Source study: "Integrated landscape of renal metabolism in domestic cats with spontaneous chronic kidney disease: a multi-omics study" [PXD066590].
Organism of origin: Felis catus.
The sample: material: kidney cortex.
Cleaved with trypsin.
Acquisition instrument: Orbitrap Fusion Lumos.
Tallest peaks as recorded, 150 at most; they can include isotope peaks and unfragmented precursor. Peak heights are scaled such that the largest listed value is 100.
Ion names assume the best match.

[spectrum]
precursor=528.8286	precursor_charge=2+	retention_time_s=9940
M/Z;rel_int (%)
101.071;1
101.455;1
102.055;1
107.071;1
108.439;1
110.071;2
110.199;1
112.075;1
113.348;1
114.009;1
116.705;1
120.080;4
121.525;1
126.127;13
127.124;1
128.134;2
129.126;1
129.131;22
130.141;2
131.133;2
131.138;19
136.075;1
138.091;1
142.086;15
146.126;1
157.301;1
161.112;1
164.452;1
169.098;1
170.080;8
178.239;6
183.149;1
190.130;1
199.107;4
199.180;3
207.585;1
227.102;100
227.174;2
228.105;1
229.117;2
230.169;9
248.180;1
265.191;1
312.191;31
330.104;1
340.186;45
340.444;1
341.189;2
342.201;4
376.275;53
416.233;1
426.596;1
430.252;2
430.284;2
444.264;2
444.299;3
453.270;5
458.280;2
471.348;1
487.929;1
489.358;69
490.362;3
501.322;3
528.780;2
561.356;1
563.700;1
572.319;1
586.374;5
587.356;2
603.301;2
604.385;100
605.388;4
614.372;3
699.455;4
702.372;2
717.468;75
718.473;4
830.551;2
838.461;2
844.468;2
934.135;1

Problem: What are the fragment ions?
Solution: 376.28 (y1 +K(tmt)), 489.36 (y2 +L), 717.47 (y4 +VE), 830.55 (y5 +L), 227.10 (b2 +(ac)-SP), 340.19 (b3 +L), 471.35 (y2-H2O), 699.46 (y4-H2O), 102.06 (a1), 199.11 (a2), 312.19 (a3), 229.12 (internal VE), 342.20 (internal LVE), 230.17 (whole tag), 126.13 (reporter ion), 127.12 (reporter ion), 128.13 (reporter ion), 129.13 (reporter ion), 129.13 (reporter ion), 130.14 (reporter ion), 131.13 (reporter ion), 131.14 (reporter ion), 228.11 (b2 M+1), 341.19 (b3 M+1), 490.36 (y2 M+1), 718.47 (y4 M+1)

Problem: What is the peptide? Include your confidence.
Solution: (ac)-SPLVELK(tmt)
Probability correct: 95%